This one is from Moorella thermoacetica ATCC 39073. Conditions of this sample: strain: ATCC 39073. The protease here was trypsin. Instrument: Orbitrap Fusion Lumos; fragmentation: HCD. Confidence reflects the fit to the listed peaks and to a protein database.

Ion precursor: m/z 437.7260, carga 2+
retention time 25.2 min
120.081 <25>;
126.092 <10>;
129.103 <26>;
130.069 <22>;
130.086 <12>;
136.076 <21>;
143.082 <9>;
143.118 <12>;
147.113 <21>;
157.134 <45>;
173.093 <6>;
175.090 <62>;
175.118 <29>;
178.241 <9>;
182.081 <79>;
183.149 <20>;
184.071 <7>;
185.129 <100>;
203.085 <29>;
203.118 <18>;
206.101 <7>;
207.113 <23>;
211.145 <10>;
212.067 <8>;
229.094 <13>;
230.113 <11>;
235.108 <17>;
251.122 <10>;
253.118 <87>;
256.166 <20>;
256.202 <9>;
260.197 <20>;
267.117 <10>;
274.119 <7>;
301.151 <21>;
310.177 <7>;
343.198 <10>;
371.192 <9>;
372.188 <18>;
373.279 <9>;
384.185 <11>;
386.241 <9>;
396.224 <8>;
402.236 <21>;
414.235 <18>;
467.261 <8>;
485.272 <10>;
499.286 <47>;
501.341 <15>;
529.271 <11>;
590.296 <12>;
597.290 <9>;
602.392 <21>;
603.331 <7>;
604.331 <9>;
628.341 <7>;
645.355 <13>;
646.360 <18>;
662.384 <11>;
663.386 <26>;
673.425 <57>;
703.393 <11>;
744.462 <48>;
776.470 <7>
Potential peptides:
1) NNFPPSAK (highly likely, 90%)
Calculated monoisotopic mass: 873.4345 Da
Intensity explained: 17%
Bonds covered: 4 of 7
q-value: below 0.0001
Identified fragments:
120.081 <25> = F immonium;
126.092 <10> = n/a;
129.103 <26> = y1-H2O;
130.069 <22> = n/a;
130.086 <12> = y1-NH3;
136.076 <21> = n/a;
143.082 <9> = n/a;
143.118 <12> = n/a;
147.113 <21> = y1;
157.134 <45> = n/a;
173.093 <6> = n/a;
175.090 <62> = n/a;
175.118 <29> = n/a;
178.241 <9> = n/a;
182.081 <79> = n/a;
183.149 <20> = n/a;
184.071 <7> = n/a;
185.129 <100> = n/a;
203.085 <29> = n/a;
203.118 <18> = n/a;
206.101 <7> = n/a;
207.113 <23> = n/a;
211.145 <10> = n/a;
212.067 <8> = b2-NH3;
229.094 <13> = b2;
230.113 <11> = n/a;
235.108 <17> = n/a;
251.122 <10> = n/a;
253.118 <87> = n/a;
256.166 <20> = n/a;
256.202 <9> = n/a;
260.197 <20> = n/a;
267.117 <10> = n/a;
274.119 <7> = n/a;
301.151 <21> = n/a;
310.177 <7> = n/a;
343.198 <10> = n/a;
371.192 <9> = n/a;
372.188 <18> = y7-NH3^2;
373.279 <9> = n/a;
384.185 <11> = n/a;
386.241 <9> = n/a;
396.224 <8> = n/a;
402.236 <21> = y4;
414.235 <18> = n/a;
467.261 <8> = n/a;
485.272 <10> = n/a;
499.286 <47> = y5;
501.341 <15> = n/a;
529.271 <11> = n/a;
590.296 <12> = n/a;
597.290 <9> = n/a;
602.392 <21> = n/a;
603.331 <7> = n/a;
604.331 <9> = n/a;
628.341 <7> = y6-H2O;
645.355 <13> = n/a;
646.360 <18> = y6;
662.384 <11> = n/a;
663.386 <26> = n/a;
673.425 <57> = n/a;
703.393 <11> = n/a;
744.462 <48> = n/a;
776.470 <7> = n/a
Looks chimeric with: MAATGAIIK [z=2] - 203.09 (b2) | 260.20 (y2) | 373.28 (y3) | 501.34 (y5) | 602.39 (y6) | 673.43 (y7) | 744.46 (y8)